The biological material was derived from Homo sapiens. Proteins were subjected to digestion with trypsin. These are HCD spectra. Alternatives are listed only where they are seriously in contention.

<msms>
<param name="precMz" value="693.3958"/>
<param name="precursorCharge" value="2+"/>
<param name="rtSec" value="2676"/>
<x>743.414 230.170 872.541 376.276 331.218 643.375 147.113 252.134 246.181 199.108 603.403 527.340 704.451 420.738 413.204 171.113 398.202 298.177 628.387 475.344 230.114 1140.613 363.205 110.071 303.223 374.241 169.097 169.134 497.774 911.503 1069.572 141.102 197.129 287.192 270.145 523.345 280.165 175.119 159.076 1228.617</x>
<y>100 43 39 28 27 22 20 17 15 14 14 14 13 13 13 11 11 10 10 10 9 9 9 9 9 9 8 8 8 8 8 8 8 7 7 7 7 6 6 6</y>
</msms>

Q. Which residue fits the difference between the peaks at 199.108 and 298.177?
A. Subtraction gives 99.069, which matches the residue mass of valine (V) (99.068).

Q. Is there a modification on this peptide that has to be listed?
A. Yes, as follows: a TMT 6/10/11-plex tag on K12.

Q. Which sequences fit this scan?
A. TPVTDPATGAVK(+229.16)
Confidence in the match: high, 99%

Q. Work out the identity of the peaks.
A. y1 = 376.276; y2 = 475.344; y4 = 603.403; y5 = 704.451; y7 = 872.541; b2 = 199.108; b3 = 298.177; b3-H2O = 280.165; a2 = 171.113; int ATG = 230.114; int PAT-H2O = 252.134; int PAT = 270.145; int PATGA = 398.202; int PVTD = 413.204; cleaved tag = 230.170

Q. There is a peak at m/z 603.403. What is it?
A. Peak m/z 603.403 -> y4: the last 4 residues (GAVK), charge 1+.

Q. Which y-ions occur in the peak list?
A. y1, y2, y4, y5 and y7.